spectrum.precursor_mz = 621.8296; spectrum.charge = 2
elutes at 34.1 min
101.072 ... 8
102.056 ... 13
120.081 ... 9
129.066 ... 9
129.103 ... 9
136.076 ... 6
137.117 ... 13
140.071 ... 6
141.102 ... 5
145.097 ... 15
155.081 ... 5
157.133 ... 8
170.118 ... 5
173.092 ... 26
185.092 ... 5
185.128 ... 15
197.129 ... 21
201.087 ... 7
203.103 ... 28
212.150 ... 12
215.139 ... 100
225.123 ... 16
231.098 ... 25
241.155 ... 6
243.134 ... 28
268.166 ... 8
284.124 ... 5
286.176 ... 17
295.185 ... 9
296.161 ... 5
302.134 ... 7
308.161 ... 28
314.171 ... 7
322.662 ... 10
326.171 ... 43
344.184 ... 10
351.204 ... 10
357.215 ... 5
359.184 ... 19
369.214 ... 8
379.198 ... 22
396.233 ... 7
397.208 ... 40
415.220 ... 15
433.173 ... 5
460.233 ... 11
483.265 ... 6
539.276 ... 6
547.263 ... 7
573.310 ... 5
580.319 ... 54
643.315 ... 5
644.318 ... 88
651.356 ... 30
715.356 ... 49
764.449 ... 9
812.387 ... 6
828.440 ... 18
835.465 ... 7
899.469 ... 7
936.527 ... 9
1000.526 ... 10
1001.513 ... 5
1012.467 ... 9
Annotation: 715.356: y6 | 828.440: y7 +I | 215.139: b2 +IT | 286.176: b3 +A | 415.220: b4 +E | 137.117: y1-H2O | 197.129: b2-H2O | 268.166: b3-H2O | 397.208: b4-H2O | 284.124: TAE-H2O internal | 296.161: AEI-H2O internal | 302.134: TAE internal | 314.171: AEI internal | 102.056: immonium E | 120.081: immonium F
Sequence: ITAEIFSPNDK(+8.01)
ID confidence: 60%
Neutral mass: 1241.645 Da

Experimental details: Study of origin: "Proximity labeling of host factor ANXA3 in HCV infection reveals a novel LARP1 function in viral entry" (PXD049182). SILAC-labeled Huh7.5 cells, biotin labeling, streptavidin pull-down of mixed light/heavy lysates, SDS-PAGE and in-gel trypsin digestion; nanoAcquity C18 60 min gradient, Q Exactive DDA top15 HCD. Recorded for this sample: organism: Homo sapiens; hepatitis C virus; strain: Huh7.5; material: cell lysate streptavidin pull-down; extract: biotinylated proteins, streptavidin enrichment, in-gel trypsin digest. enzyme=trypsin. Fragment spectra were generated by HCD and measured on Q Exactive.